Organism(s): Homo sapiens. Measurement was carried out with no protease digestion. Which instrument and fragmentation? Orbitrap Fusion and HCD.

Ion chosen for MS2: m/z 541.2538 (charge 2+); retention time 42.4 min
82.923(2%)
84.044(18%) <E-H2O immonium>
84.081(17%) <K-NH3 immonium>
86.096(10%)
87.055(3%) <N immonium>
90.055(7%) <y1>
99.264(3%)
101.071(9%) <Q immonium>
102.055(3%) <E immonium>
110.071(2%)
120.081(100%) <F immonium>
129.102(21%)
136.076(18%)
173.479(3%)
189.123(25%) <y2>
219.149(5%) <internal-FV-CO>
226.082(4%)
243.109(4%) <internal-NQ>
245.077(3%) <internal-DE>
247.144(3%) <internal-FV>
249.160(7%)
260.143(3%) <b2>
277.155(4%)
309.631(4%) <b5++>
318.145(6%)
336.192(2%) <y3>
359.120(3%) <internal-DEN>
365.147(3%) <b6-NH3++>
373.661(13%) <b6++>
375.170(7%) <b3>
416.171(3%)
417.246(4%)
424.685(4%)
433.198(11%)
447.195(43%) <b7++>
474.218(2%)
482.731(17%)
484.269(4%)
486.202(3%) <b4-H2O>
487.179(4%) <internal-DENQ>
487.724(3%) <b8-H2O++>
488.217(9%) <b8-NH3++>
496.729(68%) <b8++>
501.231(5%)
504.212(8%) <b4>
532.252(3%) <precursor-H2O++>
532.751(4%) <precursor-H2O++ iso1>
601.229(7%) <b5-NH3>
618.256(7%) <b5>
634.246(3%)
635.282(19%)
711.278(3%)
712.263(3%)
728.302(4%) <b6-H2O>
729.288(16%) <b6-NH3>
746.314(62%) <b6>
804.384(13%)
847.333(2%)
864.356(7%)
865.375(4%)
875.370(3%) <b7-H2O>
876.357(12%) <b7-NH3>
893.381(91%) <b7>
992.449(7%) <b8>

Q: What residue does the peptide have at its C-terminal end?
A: The residue is alanine (A).

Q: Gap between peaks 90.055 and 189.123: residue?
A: The peaks are 99.068 apart, matching valine (V) with residue mass 99.068.

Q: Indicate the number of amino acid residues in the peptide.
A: A total of 9 residues.

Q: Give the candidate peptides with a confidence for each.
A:
1. KMDENQFVA: 99%

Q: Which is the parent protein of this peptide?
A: Dihydropyrimidinase-related protein 1 (CRMP1, Q14194), residues 374 to 382 (not unique: other genes encoding it, 2).